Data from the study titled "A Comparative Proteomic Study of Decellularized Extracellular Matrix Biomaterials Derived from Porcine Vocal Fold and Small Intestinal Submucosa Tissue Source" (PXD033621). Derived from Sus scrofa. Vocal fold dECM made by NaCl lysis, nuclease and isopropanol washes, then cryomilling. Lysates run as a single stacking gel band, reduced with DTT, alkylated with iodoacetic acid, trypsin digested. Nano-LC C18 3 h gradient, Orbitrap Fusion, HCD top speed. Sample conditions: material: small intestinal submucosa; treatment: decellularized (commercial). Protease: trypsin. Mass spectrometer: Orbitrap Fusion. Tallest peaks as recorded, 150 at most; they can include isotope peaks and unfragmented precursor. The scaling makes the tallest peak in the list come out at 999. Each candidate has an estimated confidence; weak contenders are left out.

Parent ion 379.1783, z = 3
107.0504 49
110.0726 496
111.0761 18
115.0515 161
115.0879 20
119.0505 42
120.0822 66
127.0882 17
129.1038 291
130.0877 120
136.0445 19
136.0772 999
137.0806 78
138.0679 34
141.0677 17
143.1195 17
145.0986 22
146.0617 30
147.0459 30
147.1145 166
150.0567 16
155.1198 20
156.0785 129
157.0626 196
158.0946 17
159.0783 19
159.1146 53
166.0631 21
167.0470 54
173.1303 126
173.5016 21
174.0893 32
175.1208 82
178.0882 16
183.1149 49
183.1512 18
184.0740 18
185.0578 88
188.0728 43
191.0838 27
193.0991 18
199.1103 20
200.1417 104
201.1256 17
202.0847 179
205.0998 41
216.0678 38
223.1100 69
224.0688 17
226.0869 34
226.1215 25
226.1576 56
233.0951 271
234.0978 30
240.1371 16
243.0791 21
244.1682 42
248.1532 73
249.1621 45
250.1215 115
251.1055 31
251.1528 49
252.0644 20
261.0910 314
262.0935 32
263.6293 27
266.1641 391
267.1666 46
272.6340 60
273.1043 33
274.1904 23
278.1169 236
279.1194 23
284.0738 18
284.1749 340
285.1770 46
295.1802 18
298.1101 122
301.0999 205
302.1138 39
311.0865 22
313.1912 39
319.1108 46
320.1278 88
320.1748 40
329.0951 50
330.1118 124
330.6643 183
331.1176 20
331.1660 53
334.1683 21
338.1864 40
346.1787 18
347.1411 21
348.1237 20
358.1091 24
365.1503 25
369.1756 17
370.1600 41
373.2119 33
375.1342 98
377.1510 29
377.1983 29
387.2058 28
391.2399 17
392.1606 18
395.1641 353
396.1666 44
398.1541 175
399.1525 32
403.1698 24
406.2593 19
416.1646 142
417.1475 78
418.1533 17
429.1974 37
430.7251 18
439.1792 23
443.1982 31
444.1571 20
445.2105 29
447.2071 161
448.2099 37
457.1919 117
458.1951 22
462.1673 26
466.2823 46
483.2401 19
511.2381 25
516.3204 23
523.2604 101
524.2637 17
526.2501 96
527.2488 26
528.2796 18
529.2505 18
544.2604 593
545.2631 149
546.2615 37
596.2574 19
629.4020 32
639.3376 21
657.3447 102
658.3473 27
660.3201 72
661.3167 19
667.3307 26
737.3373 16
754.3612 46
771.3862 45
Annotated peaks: 147.1145 is y1 +K | 284.1749 is y2 +H | 447.2071 is y3 +M[+31.9898] | 544.2604 is y4 +P | 272.6340 is y4²⁺ | 657.3447 is y5 +L | 771.3862 is y6 +N | 202.0847 is b2 +SN | 365.1503 is b3 +Y | 129.1038 is y1-H2O | 130.0877 is y1-NH3 | 266.1641 is y2-H2O | 429.1974 is y3-H2O | 526.2501 is y4-H2O | 754.3612 is y6-NH3 | 184.0740 is b2-H2O | 185.0578 is b2-NH3 | 347.1411 is b3-H2O | 348.1237 is b3-NH3 | 462.1673 is b4-NH3 | 174.0893 is a2 | 392.1606 is NYN internal | 398.1541 is PM[+31.9898]H internal | 511.2381 is LPM[+31.9898]H internal | 110.0726 is H immonium | 136.0772 is Y immonium | 111.0761 is H immonium isotope | 137.0806 is Y immonium isotope | 267.1666 is y2-H2O isotope | 285.1770 is y2 isotope | 448.2099 is y3 isotope | 527.2488 is y4-H2O isotope | 545.2631 is y4 isotope | 546.2615 is y4 2nd isotope | 658.3473 is y5 isotope
Putative peptide: SNYNLPM[+31.9898]HK (0.90)
PTMs: dioxidation on M7
Monoisotopic mass: 1134.5128 Da
Bond coverage: 7 of 8
Neutral mass: 1134.513 Da